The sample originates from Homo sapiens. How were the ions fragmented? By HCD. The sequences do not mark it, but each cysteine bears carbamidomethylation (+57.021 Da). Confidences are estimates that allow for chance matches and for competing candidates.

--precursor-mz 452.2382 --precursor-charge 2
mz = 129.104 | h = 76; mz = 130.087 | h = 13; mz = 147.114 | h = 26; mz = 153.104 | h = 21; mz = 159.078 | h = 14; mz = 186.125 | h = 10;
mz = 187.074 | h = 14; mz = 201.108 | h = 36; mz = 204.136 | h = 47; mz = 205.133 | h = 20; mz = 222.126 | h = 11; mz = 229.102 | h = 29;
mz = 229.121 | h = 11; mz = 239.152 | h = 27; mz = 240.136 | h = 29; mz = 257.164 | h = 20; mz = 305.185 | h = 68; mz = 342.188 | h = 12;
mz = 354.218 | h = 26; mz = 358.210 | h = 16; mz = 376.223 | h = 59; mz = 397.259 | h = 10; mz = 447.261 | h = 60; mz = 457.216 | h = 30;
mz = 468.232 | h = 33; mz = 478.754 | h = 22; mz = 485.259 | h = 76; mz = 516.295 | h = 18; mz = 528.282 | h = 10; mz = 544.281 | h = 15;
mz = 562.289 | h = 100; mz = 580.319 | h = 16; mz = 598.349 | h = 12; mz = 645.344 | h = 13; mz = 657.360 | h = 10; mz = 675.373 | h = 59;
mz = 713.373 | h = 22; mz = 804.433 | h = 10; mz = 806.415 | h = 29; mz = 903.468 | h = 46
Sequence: PMLDAATGK - firm
Chemical formula: C38H66N10O13S; Precursor mass error: +9.6 ppm; Share of listed intensity explained: 66%; Backbone bonds with an ion: 8 of 8; Protein's organism: Homo sapiens; Order not shown by the fragments: none
Fragment annotation:
129.104  y1-H2O
130.087  y1-NH3
147.114  y1
159.078  int TG
186.125  y2-H2O
187.074  int DA
201.108  a2
204.136  y2
229.102  b2
229.121  int LD
305.185  y3
342.188  b3
358.210  y4-H2O
376.223  y4
447.261  y5
457.216  b4
544.281  y6-H2O
562.289  y6
657.360  y7-H2O
675.373  y7
806.415  y8
903.468  prec